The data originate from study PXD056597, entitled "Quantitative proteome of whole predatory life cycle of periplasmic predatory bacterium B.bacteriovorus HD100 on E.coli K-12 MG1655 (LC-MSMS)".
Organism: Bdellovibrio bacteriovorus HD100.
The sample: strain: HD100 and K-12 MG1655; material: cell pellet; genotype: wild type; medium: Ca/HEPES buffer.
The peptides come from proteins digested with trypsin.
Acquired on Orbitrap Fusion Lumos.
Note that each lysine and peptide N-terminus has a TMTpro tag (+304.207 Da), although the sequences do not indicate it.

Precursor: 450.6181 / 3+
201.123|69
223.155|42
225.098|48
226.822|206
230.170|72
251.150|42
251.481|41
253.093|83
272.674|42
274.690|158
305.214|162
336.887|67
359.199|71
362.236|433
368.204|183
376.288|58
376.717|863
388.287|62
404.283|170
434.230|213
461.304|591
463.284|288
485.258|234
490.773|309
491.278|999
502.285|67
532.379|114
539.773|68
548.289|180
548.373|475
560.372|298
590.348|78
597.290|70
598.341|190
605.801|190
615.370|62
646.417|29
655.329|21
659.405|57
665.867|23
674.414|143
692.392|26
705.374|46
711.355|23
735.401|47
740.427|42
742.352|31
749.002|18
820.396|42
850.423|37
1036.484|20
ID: VGVNQPK, probability 0.95
Modifications: only the fixed ones
Theoretical neutral mass: 1348.8324 Da
Share of listed intensity explained: 29%
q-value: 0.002
Protein match: Transcriptional regulator, MerR family (merR, Q6MPC6)
Residues: 184-190
Species: Bdellovibrio bacteriovorus
Observed mass: 1348.832 Da
Fragment ions: 274.690 (y2^2), 305.214 (tag ion), 376.288 (a1), 404.283 (b1), 461.304 (b2), 532.379 (a3), 548.373 (y2), 560.372 (b3), 646.417 (a4), 659.405 (y3-NH3), 674.414 (b4)